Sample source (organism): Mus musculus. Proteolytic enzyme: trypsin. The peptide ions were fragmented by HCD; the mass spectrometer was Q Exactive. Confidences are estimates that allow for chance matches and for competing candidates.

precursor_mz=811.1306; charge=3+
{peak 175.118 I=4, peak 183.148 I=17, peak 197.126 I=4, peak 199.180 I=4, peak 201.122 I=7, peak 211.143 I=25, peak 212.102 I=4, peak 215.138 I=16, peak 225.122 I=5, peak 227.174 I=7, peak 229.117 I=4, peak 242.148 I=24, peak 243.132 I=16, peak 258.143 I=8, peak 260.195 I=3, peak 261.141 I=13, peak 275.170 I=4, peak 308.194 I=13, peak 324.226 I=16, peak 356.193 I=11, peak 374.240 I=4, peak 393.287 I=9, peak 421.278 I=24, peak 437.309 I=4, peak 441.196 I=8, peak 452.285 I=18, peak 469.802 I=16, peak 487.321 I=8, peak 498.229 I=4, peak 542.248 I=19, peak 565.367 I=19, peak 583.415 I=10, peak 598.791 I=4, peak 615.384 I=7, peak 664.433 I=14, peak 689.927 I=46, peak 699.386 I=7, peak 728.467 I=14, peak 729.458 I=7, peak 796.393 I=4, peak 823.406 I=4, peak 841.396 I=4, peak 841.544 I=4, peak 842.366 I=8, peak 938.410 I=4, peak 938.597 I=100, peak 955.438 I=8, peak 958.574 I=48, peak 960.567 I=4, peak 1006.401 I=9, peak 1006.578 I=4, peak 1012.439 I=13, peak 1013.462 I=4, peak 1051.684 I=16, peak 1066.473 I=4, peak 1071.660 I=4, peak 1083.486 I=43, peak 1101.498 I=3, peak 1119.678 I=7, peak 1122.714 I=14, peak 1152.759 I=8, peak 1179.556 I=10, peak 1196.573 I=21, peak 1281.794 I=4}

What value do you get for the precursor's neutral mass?
The neutral mass is 2430.370 Da, from (m/z − 1.00728) × 3.

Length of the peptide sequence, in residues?
It has 22 residues.

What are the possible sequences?
LQNPDLDSEALLALPLLQLVQK
Probability correct: 99%
Close rivals: n/a

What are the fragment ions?
| m/z | ion |
|---|---|
| 938.597 | y8 |
| 1083.486 | b10 |
| 211.143 | internal-LP |
| 421.278 | y7(2+) |
| 242.148 | b2 |
| 1196.573 | b11 |
| 565.367 | internal-PLLQL |
| 452.285 | internal-PLLQ |
| 183.148 | internal-LP-CO |
| 324.226 | internal-LPL |
| 469.802 | y8(2+) |
| 1051.684 | y9 |
| 1122.714 | y10 |
| 728.467 | y6 |
| 664.433 | internal-PLLQLV |
| 1012.439 | b9 |
| 308.194 | y5(2+) |
| 356.193 | b3 |
| 1179.556 | b11-NH3 |
| 487.321 | y4 |
| 441.196 | internal-PDLD |
| 258.143 | y2-NH3 |
| 227.174 | internal-LL |
| 615.384 | y5 |
| 201.122 | internal-DL-CO |
| 225.122 | b2-NH3 |
| 212.102 | internal-NP |
| 841.544 | y7 |
| 437.309 | internal-LPLL |
| 1066.473 | b10-NH3 |
| 374.240 | y3 |
| 199.180 | internal-LL-CO |
| 275.170 | y2 |
| 229.117 | internal-DL |
Apparently also in the isolation window: LEPPLIPFMPLLIK, charge 2, m/z 810.99; its peaks: b2 243.132, y2 260.195, y5 583.415, y8 958.574, y9 1071.660, y11 1281.794